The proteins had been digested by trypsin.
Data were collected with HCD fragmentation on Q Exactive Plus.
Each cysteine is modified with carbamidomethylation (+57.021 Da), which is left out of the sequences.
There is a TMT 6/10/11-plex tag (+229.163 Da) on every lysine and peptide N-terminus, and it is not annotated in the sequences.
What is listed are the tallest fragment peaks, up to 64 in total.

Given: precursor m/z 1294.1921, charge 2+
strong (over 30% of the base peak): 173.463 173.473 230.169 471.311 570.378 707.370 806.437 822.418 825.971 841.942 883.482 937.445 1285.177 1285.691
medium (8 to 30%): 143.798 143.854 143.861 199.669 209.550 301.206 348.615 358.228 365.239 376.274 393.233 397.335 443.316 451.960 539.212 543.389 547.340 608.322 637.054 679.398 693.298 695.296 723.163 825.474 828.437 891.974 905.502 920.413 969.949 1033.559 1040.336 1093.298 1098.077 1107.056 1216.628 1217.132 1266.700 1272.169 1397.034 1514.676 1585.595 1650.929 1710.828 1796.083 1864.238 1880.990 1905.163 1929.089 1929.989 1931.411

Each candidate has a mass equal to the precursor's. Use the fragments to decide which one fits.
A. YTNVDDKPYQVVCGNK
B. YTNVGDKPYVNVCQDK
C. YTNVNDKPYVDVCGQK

A fits best. Matched fragment ions of the b and y series: 16 for A, 5 for B and 5 for C.

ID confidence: strong, 95%
What each peak is: 376.27 y1; 547.34 y3; 707.37 y4; 806.44 y5; 905.50 y6; 1033.56 y7; 1650.93 y10; 825.97 y10^2; 883.48 y11^2; 1098.08 y15^2; 393.23 b1; 608.32 b3; 822.42 b5; 937.45 b6; 841.94 b10^2; 1880.99 b12; 920.41 b6-17; 365.24 a1; 1285.18 precursor-18^2; 230.17 intact tag